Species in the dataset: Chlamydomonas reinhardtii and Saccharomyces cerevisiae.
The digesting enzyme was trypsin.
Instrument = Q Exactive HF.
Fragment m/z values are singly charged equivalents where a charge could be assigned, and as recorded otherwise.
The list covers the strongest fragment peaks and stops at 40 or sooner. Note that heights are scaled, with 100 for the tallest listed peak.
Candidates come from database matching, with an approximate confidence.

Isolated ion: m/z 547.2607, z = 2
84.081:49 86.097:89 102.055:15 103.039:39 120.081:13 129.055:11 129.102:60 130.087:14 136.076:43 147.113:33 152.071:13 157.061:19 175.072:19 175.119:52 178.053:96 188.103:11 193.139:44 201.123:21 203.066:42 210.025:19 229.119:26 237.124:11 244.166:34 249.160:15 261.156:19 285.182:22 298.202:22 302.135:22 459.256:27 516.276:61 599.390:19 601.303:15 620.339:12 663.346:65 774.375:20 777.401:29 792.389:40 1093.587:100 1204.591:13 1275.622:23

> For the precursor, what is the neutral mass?
1092.507 Da, which is the difference m/z − 1.00728 multiplied by 2.

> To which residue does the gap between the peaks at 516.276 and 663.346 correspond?
Gap 147.070: phenylalanine (F), residue mass 147.068.

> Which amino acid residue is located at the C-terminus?
K (lysine).

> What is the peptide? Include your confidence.
SDVEFGPTNK
Certainty: 99%

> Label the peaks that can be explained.
| m/z | ion |
|---|---|
| 147.113 | y1 +K |
| 261.156 | y2 +N |
| 459.256 | y4 +PT |
| 516.276 | y5 +G |
| 663.346 | y6 +F |
| 792.389 | y7 +E |
| 203.066 | b2 +SD |
| 302.135 | b3 +V |
| 129.102 | y1-H2O |
| 130.087 | y1-NH3 |
| 774.375 | y7-H2O |
| 175.072 | a2 |
| 84.081 | K-NH3 immonium |
| 102.055 | E immonium |
| 120.081 | F immonium |

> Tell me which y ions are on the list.
y1, y2, y4, y5, y6 and y7.

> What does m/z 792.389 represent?
m/z 792.389 corresponds to y7, i.e. the last 7 residues (EFGPTNK), charge 1+.

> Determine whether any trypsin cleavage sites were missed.
No site was missed.

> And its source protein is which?
Nucleolar complex protein 2 (NOC2, P39744, Saccharomyces cerevisiae), residues 630 to 639.